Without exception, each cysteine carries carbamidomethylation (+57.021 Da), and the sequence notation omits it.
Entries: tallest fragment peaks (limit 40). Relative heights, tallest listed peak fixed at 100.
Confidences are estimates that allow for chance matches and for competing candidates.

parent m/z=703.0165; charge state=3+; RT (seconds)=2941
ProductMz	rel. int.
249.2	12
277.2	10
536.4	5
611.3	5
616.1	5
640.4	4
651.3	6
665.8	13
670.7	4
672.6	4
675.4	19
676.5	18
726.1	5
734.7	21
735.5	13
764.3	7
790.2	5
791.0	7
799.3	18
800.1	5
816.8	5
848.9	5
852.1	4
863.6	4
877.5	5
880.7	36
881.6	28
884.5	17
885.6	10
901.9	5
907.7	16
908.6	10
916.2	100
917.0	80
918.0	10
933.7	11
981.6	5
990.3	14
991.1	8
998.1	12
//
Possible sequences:
1) LYAYEPADTALLLDNM[Oxidation]KK + a sodium ion in place of a proton (+21.982 Da) (site open) [90%]
Measured neutral mass: 2106.028 Da
Peak labels: 249.2 is a2, 277.2 is b2, 536.4 is y4, 616.1 is b11++, 640.4 is b5, 651.3 is y5, 665.8 is y17+++, 672.6 is b12++, 734.7 is y13++, 764.3 is y6, 799.3 is y14++, 877.5 is y7, 880.7 is y15++, 916.2 is y16++

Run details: Species of origin: Homo sapiens. Sample details: strain: T47D; material: cell lysate pull-down eluate; medium: DMEM high glucose with 10% fetal bovine serum. Digest: trypsin. Spectra were recorded on LTQ Orbitrap Velos using CID fragmentation. Fragment m/z values are accurate only to about 0.5.